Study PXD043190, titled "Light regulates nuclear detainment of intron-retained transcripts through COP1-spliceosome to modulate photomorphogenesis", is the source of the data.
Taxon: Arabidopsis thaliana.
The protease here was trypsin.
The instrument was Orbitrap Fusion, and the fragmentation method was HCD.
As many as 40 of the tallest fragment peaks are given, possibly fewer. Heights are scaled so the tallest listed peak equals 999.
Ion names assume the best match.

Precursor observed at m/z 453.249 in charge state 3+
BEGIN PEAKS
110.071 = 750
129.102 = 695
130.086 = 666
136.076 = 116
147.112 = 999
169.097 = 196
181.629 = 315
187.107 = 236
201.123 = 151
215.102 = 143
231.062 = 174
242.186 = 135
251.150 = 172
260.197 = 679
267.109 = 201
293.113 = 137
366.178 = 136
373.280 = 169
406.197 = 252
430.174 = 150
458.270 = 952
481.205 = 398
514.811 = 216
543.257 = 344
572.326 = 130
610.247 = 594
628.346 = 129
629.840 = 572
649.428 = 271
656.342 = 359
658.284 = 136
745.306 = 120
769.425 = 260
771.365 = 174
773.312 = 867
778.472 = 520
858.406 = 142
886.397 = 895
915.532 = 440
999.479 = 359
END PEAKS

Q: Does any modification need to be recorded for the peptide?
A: No, nothing to report.

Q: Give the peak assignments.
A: 147.112 (y1 +K); 260.197 (y2 +L); 373.280 (y3 +L); 649.428 (y5 +YL); 778.472 (y6 +E); 915.532 (y7 +H); 458.270 (y7^2); 514.811 (y8^2 +I); 572.326 (y9^2 +D); 629.840 (y10^2 +D); 215.102 (b2 +VD); 129.102 (y1-H2O); 130.086 (y1-NH3); 242.186 (y2-H2O); 187.107 (a2); 231.062 (internal-DD); 251.150 (internal-IH); 267.109 (internal-HE); 293.113 (internal-EY); 366.178 (internal-DIH); 406.197 (internal-EYL); 430.174 (internal-HEY); 481.205 (internal-DDIH); 543.257 (internal-IHEY); 110.071 (immonium H); 136.076 (immonium Y)

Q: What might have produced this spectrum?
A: VDDIHEYLLLK (high)

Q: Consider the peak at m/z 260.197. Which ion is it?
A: The ion at m/z 260.197 is y2, corresponding to the last 2 residues (LK), charge 1+.

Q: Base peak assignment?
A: m/z: 147.112 | Ion: y1 | Description: the last residue (K), charge 1+